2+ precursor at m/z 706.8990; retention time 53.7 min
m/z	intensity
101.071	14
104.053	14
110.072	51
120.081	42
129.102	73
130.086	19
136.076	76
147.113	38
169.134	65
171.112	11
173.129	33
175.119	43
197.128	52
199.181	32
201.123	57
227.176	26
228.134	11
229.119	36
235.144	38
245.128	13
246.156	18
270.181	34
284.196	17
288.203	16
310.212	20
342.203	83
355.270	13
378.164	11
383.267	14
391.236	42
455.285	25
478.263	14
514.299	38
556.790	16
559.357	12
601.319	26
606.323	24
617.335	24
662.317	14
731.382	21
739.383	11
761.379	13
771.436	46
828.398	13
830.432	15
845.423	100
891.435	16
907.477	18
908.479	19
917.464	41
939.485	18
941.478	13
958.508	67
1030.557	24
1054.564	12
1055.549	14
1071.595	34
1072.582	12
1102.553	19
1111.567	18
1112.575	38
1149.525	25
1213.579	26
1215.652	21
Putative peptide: IDILINNGGLSQR
Match confidence: 75%
Other possibilities: IDLLINNGGLSQR 10%; IDILINNGGISQR 10%
Neutral mass: 1411.783 Da
Fragment matches under the best match: Q immonium at 101.07, y_1 at 175.12, a_2 at 201.12, internal GGL at 228.13, b_2 at 229.12, b_3 at 342.20, b_4 at 455.29, y_6 at 617.34, y_7 at 731.38, y_8-NH3 at 828.40, y_8 at 845.42, y_9-NH3 at 941.48, y_9 at 958.51, y_10-NH3 at 1054.56, y_10 at 1071.60

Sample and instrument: Sample organism: Maribacter sp. MAR_2009_72. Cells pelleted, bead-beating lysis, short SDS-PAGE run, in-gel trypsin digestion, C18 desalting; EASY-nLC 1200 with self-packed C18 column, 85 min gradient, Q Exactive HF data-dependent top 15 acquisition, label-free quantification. Conditions of this sample: strain: MAR_2009_72 (DSM 29384); material: cells; medium: HaHa_100V with 0.3 g/L casamino acids; treatment: galactose; dose: 2 g/L; time: harvest at OD600 0.25. The proteins were cleaved with trypsin. Peptides were fragmented with HCD and the spectra were recorded on Q Exactive HF.